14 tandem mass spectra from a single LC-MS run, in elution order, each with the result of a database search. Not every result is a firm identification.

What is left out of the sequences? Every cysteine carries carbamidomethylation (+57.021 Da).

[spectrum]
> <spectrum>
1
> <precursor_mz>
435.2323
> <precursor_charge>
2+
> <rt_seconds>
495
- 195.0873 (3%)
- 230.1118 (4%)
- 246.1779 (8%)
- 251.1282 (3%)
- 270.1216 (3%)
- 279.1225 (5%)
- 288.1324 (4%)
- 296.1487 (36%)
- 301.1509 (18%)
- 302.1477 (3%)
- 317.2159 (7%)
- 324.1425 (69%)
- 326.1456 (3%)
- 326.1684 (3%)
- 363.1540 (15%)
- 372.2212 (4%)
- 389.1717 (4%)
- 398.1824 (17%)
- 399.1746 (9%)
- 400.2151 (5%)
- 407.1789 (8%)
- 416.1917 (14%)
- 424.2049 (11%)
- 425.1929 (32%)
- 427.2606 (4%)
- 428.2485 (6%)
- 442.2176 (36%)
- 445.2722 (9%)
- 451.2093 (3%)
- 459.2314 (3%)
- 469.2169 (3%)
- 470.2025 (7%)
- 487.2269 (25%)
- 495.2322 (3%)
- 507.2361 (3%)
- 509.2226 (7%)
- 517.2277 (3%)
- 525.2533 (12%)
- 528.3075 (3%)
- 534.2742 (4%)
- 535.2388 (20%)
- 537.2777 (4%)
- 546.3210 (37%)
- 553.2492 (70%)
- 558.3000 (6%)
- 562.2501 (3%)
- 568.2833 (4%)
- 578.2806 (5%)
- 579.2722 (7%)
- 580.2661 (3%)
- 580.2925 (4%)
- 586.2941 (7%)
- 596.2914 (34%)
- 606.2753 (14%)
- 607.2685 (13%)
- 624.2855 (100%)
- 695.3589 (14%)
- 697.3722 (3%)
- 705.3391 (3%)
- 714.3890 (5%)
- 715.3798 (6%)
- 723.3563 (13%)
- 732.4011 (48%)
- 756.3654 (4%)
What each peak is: none made
Match: no peptide assigned

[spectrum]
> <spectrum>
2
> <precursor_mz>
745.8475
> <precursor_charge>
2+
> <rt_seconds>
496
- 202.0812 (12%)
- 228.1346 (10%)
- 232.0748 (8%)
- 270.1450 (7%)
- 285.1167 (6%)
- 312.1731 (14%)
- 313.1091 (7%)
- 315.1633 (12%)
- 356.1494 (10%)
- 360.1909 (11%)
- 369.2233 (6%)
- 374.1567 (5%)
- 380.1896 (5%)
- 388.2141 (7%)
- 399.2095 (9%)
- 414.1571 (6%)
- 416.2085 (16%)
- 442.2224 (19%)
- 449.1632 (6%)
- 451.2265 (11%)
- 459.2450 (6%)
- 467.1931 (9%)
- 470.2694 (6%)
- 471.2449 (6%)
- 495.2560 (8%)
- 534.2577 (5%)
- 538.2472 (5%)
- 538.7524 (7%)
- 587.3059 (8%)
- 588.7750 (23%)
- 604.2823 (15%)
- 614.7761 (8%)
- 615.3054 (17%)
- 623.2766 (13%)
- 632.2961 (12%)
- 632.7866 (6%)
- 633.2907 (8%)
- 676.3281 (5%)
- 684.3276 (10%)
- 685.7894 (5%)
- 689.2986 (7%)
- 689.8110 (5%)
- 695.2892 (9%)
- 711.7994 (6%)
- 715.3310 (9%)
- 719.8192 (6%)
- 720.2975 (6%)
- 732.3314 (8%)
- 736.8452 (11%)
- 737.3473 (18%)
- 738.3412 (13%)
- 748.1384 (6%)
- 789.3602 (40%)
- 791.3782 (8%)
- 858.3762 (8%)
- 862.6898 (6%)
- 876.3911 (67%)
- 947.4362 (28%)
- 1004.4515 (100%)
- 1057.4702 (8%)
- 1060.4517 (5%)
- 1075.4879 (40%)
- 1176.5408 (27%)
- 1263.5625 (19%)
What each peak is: none made
Match: no confident match

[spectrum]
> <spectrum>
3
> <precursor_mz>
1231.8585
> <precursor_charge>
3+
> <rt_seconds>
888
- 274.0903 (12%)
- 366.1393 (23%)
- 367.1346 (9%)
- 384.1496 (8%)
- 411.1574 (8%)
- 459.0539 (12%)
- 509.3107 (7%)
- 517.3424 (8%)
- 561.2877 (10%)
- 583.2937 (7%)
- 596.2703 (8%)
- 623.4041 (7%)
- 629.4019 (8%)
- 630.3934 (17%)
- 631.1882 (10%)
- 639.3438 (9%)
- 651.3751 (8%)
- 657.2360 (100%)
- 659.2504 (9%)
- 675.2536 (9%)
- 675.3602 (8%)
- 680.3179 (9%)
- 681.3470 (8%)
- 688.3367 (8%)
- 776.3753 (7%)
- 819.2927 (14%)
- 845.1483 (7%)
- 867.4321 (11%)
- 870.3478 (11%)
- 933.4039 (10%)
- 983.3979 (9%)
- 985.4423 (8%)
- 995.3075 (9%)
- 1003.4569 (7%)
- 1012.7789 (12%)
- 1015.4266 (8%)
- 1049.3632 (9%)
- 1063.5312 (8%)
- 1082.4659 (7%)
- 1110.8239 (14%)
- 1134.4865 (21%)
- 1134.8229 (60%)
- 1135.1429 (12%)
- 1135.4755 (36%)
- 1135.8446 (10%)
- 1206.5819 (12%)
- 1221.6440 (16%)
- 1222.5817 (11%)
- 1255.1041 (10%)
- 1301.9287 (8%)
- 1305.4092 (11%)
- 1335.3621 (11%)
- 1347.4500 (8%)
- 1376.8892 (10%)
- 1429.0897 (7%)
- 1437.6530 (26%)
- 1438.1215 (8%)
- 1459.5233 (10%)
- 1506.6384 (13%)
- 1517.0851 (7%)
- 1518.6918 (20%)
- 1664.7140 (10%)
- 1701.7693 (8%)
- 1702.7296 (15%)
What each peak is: none made
Match: unassigned

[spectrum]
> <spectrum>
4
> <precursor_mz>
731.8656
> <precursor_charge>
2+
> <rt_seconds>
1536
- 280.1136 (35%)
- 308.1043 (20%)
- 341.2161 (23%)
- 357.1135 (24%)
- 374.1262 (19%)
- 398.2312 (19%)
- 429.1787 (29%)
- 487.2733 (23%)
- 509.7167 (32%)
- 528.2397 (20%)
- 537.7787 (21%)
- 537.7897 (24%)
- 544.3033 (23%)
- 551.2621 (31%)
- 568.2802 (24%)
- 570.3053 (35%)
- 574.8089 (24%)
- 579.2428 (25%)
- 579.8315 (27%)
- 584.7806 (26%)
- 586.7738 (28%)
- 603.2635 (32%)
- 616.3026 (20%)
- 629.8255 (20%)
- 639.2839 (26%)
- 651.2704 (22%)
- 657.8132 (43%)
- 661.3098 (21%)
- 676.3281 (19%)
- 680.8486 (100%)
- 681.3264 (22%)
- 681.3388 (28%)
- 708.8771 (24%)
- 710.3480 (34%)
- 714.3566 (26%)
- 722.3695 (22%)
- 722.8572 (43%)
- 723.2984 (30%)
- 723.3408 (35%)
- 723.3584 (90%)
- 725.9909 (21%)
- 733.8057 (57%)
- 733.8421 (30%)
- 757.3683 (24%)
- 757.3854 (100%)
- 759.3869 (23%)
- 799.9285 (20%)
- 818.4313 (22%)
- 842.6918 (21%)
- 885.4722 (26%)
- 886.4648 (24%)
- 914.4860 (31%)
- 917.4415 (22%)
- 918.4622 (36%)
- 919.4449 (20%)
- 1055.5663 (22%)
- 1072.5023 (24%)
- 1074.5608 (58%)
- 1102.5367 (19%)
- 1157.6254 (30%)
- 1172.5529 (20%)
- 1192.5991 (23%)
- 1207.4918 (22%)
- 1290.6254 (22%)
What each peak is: none made
Match: no reliable match

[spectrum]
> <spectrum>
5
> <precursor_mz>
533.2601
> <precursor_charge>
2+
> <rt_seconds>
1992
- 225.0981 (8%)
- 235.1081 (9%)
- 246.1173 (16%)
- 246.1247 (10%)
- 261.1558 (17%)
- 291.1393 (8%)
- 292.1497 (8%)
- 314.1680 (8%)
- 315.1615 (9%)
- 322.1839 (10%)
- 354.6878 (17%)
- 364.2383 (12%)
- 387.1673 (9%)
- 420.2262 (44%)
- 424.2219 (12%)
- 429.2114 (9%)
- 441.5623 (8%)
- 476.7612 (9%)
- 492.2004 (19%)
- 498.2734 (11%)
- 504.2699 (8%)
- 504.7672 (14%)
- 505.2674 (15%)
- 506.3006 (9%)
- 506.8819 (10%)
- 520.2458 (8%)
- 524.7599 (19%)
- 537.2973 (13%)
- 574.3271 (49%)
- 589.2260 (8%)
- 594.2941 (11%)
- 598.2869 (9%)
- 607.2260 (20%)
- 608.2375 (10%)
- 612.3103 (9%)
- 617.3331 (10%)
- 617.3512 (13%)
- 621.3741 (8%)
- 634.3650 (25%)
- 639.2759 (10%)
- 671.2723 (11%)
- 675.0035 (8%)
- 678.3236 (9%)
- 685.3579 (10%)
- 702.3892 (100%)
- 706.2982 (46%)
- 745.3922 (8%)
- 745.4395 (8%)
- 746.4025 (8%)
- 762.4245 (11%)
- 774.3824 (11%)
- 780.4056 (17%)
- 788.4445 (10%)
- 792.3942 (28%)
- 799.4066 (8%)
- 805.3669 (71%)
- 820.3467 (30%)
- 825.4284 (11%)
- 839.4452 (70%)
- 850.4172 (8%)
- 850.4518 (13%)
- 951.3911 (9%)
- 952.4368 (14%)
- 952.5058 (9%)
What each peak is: none made
Match: not identified

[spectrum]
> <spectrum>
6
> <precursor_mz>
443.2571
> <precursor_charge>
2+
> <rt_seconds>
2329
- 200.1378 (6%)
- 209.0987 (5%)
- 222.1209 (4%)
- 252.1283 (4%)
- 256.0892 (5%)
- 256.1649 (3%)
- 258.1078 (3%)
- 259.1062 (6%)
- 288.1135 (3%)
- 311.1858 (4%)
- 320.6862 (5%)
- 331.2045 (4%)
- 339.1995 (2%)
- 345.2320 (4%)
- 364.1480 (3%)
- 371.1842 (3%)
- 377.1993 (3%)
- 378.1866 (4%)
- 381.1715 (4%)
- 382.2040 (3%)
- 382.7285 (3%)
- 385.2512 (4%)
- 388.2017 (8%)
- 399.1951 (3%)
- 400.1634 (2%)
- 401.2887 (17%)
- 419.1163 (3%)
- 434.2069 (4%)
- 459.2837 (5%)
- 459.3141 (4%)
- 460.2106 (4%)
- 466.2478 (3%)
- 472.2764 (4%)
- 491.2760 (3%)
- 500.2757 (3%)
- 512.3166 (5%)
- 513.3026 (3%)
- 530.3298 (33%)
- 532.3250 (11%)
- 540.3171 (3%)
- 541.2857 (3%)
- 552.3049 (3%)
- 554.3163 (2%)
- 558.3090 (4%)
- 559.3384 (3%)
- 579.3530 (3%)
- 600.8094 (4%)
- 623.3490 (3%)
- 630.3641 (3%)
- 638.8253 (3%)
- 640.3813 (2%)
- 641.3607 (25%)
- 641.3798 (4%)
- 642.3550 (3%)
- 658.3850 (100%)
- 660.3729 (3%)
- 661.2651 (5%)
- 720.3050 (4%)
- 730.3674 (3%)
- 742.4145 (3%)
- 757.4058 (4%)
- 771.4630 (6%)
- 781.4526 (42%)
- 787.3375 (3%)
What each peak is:
ion	m/z
y5	658.3850
y4	530.3298
y5-NH3	641.3607
y3	401.2887
y6	771.4630
a2	200.1378
y5-H2O++	320.6862
y4-H2O	512.3166
int QE	258.1078
y4-NH3	513.3026
y5-H2O	640.3813
Match: NIQELLR
Confidence in the match: 80%

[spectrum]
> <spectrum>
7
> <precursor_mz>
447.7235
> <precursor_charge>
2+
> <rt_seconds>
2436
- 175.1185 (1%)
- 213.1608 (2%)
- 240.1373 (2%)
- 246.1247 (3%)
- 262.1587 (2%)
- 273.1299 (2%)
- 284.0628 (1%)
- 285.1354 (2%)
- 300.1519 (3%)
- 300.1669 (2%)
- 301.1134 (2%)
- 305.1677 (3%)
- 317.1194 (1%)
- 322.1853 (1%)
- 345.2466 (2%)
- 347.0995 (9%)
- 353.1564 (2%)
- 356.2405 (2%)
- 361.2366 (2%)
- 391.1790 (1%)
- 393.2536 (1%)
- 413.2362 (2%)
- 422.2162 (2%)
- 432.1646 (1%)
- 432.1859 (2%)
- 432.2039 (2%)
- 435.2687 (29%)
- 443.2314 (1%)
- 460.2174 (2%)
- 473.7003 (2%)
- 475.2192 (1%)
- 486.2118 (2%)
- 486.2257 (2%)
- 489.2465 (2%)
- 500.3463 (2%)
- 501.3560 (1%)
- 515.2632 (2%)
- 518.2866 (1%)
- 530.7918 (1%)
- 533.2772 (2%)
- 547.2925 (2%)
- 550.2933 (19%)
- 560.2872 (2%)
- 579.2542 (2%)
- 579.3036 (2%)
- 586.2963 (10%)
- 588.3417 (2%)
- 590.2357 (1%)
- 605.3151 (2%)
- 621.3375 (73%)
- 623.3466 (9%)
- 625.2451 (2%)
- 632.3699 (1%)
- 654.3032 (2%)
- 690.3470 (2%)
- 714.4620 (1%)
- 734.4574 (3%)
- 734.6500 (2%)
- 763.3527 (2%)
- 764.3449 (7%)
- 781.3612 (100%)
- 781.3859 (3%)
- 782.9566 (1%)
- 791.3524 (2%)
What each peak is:
ion	m/z
y6	781.3612
y5	621.3375
y3	435.2687
y4	550.2933
int CAD	347.0995
y6-NH3	764.3449
a2	246.1247
int ADL	300.1519
y6-H2O	763.3527
y4-NH3	533.2772
y1	175.1185
y2	322.1853
y6++	391.1790
Match: ICADLFR
Confidence in the match: 50%
Competing matches: LCADLFR, probability 50%
Mass alone cannot separate the I and L versions.

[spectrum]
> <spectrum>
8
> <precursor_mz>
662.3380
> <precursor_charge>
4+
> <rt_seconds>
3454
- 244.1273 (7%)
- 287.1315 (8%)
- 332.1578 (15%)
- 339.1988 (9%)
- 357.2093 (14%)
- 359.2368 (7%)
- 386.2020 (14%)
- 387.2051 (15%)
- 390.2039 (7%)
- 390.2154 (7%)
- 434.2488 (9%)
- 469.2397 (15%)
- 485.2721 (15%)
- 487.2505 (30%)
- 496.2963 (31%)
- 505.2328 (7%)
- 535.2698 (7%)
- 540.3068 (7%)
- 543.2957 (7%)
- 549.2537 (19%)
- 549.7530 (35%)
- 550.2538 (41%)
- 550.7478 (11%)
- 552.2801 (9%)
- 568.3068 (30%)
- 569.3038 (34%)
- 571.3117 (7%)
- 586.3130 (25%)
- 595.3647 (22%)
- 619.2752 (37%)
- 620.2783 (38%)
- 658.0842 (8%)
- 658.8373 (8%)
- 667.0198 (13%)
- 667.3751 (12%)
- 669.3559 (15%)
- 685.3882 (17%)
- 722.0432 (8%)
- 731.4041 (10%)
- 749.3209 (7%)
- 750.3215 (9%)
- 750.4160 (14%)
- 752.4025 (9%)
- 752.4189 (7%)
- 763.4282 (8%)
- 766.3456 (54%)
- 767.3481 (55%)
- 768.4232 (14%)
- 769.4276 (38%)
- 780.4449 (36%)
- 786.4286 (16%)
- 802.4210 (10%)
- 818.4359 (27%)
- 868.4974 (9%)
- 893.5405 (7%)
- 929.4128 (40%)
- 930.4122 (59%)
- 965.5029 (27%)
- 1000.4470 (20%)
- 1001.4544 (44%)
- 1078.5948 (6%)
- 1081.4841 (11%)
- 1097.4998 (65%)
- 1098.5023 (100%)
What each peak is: none made
Match: no reliable match
A peptide near this m/z would explain some peaks: TVTNAVVTVPAYFNDSQR/3 at m/z 661.33, with b5 487.2505, y4 505.2328, y5 619.2752, b7 685.3882, y6 766.3456, y7 929.4128, y8 1000.4470, y9 1097.4998

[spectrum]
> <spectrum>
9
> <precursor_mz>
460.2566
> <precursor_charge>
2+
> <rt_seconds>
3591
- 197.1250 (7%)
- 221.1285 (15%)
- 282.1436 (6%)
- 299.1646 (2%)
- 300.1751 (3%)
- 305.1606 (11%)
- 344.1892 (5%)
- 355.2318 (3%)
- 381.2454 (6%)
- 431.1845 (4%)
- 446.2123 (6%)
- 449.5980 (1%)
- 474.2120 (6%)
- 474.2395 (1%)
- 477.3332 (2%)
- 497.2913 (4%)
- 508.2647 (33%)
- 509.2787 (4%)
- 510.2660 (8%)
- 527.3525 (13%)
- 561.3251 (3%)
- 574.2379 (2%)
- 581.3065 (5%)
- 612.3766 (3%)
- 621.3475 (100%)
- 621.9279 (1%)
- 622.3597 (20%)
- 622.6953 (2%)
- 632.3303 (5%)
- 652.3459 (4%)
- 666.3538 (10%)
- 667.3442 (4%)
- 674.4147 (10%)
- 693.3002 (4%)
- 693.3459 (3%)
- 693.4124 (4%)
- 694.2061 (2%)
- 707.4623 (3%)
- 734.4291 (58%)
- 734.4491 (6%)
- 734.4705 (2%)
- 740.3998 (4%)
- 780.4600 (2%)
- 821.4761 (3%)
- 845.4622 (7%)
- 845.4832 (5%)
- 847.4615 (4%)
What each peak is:
ion	m/z
y4	621.3475
y5	734.4291
y3	508.2647
y2-NH3	305.1606
y6-NH3	845.4622
b3-NH3	282.1436
b5-NH3	581.3065
int QIL	355.2318
Match: GQILWFR
Confidence in the match: 50%

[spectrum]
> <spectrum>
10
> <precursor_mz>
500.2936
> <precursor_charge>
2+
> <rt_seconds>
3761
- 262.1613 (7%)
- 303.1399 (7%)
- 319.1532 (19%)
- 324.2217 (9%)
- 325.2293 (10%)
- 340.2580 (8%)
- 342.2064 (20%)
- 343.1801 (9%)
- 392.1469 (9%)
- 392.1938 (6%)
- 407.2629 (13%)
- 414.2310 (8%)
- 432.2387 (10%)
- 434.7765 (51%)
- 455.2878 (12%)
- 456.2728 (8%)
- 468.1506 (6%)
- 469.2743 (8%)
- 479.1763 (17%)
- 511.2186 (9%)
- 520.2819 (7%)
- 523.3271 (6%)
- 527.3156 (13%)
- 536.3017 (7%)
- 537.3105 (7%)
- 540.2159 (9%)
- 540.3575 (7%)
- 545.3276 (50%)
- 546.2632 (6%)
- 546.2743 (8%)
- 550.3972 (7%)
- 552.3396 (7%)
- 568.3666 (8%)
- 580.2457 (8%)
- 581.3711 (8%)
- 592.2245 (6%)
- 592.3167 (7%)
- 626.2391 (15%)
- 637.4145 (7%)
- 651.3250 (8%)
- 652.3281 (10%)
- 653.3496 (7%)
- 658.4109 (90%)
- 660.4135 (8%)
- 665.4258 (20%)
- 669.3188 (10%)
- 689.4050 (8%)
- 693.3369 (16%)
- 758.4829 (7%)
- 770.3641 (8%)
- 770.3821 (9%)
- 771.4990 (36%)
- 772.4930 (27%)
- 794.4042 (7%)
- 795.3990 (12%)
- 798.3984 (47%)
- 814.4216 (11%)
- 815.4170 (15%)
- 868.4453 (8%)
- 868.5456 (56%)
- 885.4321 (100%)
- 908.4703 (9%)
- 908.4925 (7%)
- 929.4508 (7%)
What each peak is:
ion	m/z
y6	658.4109
y8	868.5456
y8++	434.7765
y5	545.3276
y7	771.4990
y5-H2O	527.3156
int LLID	455.2878
y4	432.2387
int LLL	340.2580
y4-H2O	414.2310
int PLLLI	550.3972
Match: MPLLLIDGK
Confidence in the match: 90%
Modified residues: none
Theoretical neutral mass: 998.5834 Da
Protein: Lymphocyte cytosolic protein 2 (LCP2, Q13094)
Location: 508-516
Organism: Homo sapiens
Apparently also in the isolation window: ISFDEFIK/2 at m/z 499.76, with y3 407.2629, y4 536.3017, y6 798.3984, y7 885.4321

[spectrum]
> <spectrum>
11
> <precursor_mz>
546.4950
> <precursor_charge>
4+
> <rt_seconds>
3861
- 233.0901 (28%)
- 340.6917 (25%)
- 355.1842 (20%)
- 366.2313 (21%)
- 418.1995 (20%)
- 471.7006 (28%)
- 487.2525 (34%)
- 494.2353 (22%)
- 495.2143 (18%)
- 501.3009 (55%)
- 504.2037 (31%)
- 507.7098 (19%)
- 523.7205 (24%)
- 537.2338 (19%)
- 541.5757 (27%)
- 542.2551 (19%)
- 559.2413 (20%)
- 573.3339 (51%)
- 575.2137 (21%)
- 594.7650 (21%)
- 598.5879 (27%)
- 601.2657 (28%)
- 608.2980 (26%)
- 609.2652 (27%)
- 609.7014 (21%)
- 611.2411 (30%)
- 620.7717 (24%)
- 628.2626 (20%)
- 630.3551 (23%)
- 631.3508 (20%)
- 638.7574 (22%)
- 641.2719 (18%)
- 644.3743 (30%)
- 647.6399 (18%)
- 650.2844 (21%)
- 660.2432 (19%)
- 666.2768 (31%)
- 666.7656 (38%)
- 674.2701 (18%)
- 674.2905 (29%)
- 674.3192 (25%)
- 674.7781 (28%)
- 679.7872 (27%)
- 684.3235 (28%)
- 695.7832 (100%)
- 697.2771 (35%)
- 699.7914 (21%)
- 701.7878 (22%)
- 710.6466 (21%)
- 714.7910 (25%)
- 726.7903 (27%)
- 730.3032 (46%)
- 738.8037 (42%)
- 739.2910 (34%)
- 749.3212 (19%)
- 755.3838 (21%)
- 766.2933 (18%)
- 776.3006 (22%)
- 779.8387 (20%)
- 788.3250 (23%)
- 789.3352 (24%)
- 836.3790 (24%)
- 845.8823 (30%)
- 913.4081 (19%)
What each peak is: none made
Match: unknown

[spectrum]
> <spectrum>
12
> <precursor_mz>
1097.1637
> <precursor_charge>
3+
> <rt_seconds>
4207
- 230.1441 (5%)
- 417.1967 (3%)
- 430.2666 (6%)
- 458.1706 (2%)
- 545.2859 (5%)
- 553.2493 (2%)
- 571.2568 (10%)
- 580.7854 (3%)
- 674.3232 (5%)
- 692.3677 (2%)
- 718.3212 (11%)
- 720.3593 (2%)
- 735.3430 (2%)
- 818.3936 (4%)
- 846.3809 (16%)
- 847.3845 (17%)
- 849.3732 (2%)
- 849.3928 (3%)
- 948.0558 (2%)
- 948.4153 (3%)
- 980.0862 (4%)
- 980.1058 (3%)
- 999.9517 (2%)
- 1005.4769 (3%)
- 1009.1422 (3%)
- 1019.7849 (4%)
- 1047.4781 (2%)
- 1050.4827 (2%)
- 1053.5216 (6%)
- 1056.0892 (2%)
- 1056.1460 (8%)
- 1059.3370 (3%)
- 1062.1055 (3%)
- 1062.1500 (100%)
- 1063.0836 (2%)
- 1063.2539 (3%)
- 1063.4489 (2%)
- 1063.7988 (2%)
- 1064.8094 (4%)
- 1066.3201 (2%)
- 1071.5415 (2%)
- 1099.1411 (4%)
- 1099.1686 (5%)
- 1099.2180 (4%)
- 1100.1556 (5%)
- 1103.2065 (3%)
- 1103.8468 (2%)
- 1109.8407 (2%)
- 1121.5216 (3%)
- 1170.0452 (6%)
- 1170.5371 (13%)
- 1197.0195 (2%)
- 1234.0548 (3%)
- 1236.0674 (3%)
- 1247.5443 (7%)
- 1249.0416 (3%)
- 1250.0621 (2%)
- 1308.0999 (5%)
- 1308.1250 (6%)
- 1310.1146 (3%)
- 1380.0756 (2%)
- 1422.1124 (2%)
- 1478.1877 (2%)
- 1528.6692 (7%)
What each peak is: none made
Match: no reliable match

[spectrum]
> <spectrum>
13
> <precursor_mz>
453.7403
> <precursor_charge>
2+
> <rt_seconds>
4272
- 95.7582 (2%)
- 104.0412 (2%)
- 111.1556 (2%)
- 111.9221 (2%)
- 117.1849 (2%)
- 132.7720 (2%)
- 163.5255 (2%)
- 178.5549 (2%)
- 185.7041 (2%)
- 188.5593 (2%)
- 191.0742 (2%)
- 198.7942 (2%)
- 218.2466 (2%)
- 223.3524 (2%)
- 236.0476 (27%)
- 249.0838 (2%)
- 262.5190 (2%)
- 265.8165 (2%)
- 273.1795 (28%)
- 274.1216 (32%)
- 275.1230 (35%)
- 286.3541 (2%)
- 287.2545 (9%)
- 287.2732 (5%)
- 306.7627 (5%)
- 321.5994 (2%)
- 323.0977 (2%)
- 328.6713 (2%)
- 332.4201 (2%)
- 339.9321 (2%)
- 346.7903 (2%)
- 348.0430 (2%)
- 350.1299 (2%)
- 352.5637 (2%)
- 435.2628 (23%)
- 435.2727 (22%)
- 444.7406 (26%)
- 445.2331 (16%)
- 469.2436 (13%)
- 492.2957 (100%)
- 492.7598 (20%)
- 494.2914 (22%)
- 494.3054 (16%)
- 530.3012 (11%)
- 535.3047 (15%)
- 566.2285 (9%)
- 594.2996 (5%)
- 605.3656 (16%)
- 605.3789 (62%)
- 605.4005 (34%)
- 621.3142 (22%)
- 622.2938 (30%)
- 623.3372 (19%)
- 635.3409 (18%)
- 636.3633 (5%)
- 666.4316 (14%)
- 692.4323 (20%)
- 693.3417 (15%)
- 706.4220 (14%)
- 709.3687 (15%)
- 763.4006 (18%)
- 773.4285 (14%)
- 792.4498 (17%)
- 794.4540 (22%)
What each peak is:
ion	m/z
y4	492.2957
y5	605.3789
a2	274.1216
precursor-H2O++	444.7406
y3	435.2727
precursor-NH3++	445.2331
Match: DWIGIFR
Confidence in the match: 30%

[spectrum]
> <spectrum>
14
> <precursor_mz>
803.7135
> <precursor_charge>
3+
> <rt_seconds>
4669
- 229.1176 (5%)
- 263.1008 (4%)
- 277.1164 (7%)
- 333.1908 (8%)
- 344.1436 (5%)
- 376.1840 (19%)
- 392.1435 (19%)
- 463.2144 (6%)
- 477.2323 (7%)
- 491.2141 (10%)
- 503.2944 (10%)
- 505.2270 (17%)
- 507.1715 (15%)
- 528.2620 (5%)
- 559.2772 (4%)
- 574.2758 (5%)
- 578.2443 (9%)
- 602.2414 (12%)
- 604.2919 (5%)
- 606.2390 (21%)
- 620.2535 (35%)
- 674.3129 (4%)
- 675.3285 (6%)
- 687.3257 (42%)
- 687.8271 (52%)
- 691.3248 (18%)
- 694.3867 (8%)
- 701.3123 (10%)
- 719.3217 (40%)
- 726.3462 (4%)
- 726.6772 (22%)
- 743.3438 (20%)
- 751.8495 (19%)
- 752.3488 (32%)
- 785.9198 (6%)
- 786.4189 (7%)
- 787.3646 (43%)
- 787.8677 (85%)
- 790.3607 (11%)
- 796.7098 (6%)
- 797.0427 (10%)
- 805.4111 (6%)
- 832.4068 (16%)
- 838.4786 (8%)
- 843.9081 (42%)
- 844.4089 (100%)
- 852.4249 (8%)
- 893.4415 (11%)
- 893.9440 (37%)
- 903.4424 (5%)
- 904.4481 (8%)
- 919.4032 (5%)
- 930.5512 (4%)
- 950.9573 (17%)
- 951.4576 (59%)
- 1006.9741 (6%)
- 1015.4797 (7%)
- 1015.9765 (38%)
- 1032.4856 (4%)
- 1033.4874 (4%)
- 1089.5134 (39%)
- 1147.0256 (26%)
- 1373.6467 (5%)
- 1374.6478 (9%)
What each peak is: none made
Match: unknown
A peptide near this m/z would explain some peaks: IDFEDVIAEPEGTHSFDGIWK/3 at m/z 802.38, with b2 229.1176, y2 333.1908, b3 376.1840, y4 503.2944, b4 505.2270, b5 620.2535, b6 719.3217, b7 832.4068, y7 852.4249, b8 903.4424, b9 1032.4856, y12 1373.6467

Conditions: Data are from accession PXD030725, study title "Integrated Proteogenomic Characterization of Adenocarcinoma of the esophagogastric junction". Material from Homo sapiens was analysed. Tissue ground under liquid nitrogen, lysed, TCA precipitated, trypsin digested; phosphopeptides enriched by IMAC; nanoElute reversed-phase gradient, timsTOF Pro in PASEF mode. Sample conditions: material: esophagogastric junction tissue. Proteolysis: trypsin.